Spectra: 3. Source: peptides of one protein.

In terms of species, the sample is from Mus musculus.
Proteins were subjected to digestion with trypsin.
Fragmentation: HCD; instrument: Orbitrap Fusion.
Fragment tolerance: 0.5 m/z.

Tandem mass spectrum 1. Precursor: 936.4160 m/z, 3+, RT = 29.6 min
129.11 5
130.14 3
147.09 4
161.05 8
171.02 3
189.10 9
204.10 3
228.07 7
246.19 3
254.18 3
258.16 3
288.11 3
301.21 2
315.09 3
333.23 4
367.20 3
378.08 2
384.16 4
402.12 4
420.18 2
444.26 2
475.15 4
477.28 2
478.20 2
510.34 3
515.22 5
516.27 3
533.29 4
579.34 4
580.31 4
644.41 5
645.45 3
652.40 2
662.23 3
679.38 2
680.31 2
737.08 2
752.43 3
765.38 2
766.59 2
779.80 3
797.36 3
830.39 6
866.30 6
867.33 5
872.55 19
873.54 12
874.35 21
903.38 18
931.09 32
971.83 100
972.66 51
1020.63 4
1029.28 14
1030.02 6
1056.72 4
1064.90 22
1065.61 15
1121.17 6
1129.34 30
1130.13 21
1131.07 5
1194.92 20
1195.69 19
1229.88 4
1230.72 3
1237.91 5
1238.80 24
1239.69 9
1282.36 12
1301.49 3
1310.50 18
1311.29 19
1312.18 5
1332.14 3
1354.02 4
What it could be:
- TSGSSMEADPNARPEEEARWEVCQK	near certain, 99%
What each peak is: 147.09 -> y1 | 161.05 -> a2 | 171.02 -> b2-H2O | 189.10 -> b2 | 228.07 -> b3-H2O | 246.19 -> b3 | 258.16 -> y2-NH3 | 315.09 -> b4-H2O | 333.23 -> b4 | 378.08 -> y3 | 402.12 -> b5-H2O | 420.18 -> b5 | 477.28 -> y4 | 510.34 -> y8^2 | 533.29 -> b6-H2O | 662.23 -> b7-H2O | 680.31 -> b7 | 752.43 -> y12^2 | 866.30 -> b9 | 971.83 -> y16^2 | 1029.28 -> y17^2 | 1064.90 -> y18^2 | 1129.34 -> y19^2 | 1194.92 -> y20^2 | 1310.50 -> y23^2

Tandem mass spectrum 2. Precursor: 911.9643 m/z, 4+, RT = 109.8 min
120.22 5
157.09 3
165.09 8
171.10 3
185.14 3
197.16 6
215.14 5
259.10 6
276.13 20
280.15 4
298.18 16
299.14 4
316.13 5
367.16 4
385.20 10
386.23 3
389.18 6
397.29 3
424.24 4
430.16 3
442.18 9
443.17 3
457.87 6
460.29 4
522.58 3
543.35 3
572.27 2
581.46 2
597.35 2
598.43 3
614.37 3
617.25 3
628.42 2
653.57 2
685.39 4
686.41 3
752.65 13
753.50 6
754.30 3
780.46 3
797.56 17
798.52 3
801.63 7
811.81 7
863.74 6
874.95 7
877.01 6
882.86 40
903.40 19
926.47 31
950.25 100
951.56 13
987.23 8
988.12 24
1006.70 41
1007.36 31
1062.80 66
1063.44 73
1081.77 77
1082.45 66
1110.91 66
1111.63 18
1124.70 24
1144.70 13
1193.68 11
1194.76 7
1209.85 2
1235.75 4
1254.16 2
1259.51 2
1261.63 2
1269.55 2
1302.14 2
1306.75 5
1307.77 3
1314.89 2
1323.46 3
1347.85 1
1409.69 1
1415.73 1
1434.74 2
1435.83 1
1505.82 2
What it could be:
- (ac)-ATTSGPAGIAMGSVGSLLERQDFSPEELRAALAGSR	near certain, 99%
What each peak is: 120.22 -> imm. F | 157.09 -> y1-H2O | 197.16 -> b2-H2O | 215.14 -> b2 | 298.18 -> b3-H2O | 316.13 -> b3 | 385.20 -> b4-H2O | 386.23 -> b4-H2O iso1 | 442.18 -> b5-H2O | 443.17 -> b5-H2O iso1 | 457.87 -> y9^2 | 460.29 -> b5 | 685.39 -> b8 | 752.65 -> y14^2 | 780.46 -> b9-H2O | 882.86 -> y25^3 | 926.47 -> y26^3 | 950.25 -> b20^2 | 1006.70 -> y29^3 | 1062.80 -> y31^3 or b22-H2O^2 | 1081.77 -> y32^3 | 1110.91 -> y33^3 | 1144.70 -> b13 or y34^3 | 1269.55 -> y12 | 1323.46 -> y25^2

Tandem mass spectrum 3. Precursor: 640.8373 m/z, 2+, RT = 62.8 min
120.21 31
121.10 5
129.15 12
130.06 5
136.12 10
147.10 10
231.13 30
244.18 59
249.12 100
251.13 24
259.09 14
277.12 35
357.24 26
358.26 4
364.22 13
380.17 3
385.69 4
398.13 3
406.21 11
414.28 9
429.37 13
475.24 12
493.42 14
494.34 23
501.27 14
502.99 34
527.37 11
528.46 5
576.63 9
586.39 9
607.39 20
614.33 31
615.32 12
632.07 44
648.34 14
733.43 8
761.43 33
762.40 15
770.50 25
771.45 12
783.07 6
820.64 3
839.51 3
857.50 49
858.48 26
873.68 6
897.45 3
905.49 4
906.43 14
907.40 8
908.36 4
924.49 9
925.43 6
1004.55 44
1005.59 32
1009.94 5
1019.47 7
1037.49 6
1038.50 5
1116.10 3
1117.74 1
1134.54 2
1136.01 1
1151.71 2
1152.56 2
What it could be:
- EFFSYLHLPK	near certain, 99%
What each peak is: 120.21 -> imm. F | 129.15 -> y1-H2O | 136.12 -> imm. Y | 147.10 -> y1 | 244.18 -> y2 | 249.12 -> a2 | 259.09 -> b2-H2O | 277.12 -> b2 | 357.24 -> y3 | 358.26 -> y3 iso1 | 385.69 -> y6^2 | 406.21 -> b3-H2O | 429.37 -> y7^2 | 494.34 -> y4 | 502.99 -> y8^2 | 576.63 -> y9^2 | 607.39 -> y5 | 632.07 -> parent-H2O^2 | 770.50 -> y6 | 771.45 -> y6 iso1 | 839.51 -> y7-H2O | 857.50 -> y7 | 858.48 -> y7 iso1 | 906.43 -> b7-H2O | 907.40 -> b7-H2O iso1 | 924.49 -> b7 | 925.43 -> b7 iso1 | 1004.55 -> y8 | 1005.59 -> y8 iso1 | 1019.47 -> b8-H2O | 1037.49 -> b8 | 1038.50 -> b8 iso1 | 1134.54 -> b9 | 1151.71 -> y9 | 1152.56 -> y9 iso1

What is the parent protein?
NEDD4-binding protein 3 (N4bp3, Q8C7U1).

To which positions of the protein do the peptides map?
ATTSGPAGIAMGSVGSLLERQDFSPEELRAALAGSR (2-37), EFFSYLHLPK (54-63), TSGSSMEADPNARPEEEARWEVCQK (342-366).

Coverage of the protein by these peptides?
A total of 71 of 537 residues (13%).